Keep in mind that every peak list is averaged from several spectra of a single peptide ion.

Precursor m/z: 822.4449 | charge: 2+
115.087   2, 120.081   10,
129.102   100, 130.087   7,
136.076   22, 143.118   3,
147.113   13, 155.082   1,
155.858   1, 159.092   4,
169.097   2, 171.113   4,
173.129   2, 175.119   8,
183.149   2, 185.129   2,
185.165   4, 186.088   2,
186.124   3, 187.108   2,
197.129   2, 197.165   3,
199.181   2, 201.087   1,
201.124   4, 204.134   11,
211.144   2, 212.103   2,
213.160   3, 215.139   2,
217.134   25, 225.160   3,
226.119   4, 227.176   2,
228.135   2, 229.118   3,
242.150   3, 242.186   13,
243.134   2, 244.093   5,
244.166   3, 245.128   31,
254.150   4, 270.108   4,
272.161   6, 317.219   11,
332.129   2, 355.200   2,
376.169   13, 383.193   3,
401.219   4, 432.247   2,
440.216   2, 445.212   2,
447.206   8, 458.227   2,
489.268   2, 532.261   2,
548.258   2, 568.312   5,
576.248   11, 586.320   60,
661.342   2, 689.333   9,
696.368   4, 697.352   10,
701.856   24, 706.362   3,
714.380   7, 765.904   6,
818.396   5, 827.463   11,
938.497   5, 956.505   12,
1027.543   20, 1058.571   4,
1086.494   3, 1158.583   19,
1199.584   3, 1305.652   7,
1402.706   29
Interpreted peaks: {"y1 +K": 147.113, "y2 +G": 204.134, "y3 +L": 317.219, "y4 +D": 432.247, "y5 +G": 489.268, "y6 +P": 586.320, "y7 +Q": 714.380, "y8 +L": 827.463, "y9 +E": 956.505, "y10 +A": 1027.543, "y11 +M": 1158.583, "y12 +F": 1305.652, "y13 +P": 1402.706, "y13++": 701.856, "y14++ +K": 765.904, "b2 +LK": 242.186, "b9": 1058.571, "y1-H2O": 129.102, "y1-NH3": 130.087, "y2-H2O": 186.124, "y2-NH3": 187.108, "y6-H2O": 568.312, "y7-H2O": 696.368, "y7-NH3": 697.352, "y9-H2O": 938.497, "b2-NH3": 225.160, "internal LG-CO": 143.118, "internal PG": 155.082, "internal LG": 171.113, "internal AE": 201.087, "internal DL-CO": 201.124, "internal EL-CO": 215.139, "internal PF-CO": 217.134, "internal QP": 226.119, "internal DL": 229.118, "internal LQ": 242.150, "internal EL": 243.134, "internal PF": 245.128, "internal PGD": 270.108, "internal MAE": 332.129, "internal PFM": 376.169, "internal PGDL": 383.193, "internal PGDLG": 440.216, "internal MAEL": 445.212, "internal PFMA": 447.206, "internal PFMAE": 576.248, "internal PFMAEL": 689.333, "imm. F": 120.081}
Proposed sequence: LKPFMAELQPGDLGK (confidence 99%)
Modifications: none
Intensity explained: 82%
Order taken from the database: none

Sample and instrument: The sample analysed here came from Escherichia coli. Note that fragmentation was by HCD.